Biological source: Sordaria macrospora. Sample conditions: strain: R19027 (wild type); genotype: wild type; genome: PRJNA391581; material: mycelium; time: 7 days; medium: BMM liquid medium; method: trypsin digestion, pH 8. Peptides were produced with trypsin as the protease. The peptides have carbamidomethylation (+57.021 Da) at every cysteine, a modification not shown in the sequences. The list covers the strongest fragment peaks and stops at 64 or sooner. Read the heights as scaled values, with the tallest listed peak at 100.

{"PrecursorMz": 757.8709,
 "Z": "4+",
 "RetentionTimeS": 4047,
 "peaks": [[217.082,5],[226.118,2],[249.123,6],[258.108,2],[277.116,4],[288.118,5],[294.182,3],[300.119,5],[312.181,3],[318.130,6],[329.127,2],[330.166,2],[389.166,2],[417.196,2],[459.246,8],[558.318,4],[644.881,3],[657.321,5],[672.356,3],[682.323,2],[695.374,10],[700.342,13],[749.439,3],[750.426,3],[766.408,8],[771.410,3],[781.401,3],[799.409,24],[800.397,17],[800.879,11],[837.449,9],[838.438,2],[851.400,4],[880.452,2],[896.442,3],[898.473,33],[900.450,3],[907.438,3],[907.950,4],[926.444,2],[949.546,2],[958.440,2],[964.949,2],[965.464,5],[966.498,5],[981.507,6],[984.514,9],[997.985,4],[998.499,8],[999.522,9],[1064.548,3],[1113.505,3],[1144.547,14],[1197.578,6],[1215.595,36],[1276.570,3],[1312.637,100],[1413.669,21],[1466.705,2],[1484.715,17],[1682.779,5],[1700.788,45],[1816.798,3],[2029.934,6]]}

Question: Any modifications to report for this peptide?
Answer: No.

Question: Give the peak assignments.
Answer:
  1312.64 y11
  1700.79 y15
  1215.60 b12
  898.47 b9
  799.41 b8
  1413.67 y12
  1484.72 y13
  1144.55 y9
  700.34 b7
  695.37 y5
  984.51 y8
  837.45 y7
  999.52 b10
  766.41 y6
  459.25 y3
  1197.58 b12-H2O
  318.13 internal-TTD
  981.51 b10-H2O
  2029.93 y18
  217.08 internal-TD
  1682.78 y15-H2O
  300.12 internal-TTD-H2O
  288.12 internal-TDA
  558.32 y4
  771.41 a8
  312.18 y2
  907.44 b18^2
  781.40 b8-H2O
  964.95 y17^2
  1466.71 y13-H2O
  389.17 internal-TDAT
  329.13 internal-PAC
  682.32 b7-H2O
  330.17 internal-TDI
  417.20 internal-VTTD
  880.45 b9-H2O

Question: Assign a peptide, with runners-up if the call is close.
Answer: AGYHTGLVVTTDITDATPACFAAHVFHR (0.99)

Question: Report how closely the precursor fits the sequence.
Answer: theoretical_mz=757.8738; error=-3.8 ppm.

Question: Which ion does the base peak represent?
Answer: The ion observed at m/z 1312.637 is y11. It represents the last 11 residues (PACFAAHVFHR), charge 1+.

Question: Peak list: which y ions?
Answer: y2, y3, y4, y5, y6, y7, y8, y9, y11, y12, y13, y15, y17 and y18.

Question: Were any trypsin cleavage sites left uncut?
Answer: Zero missed sites.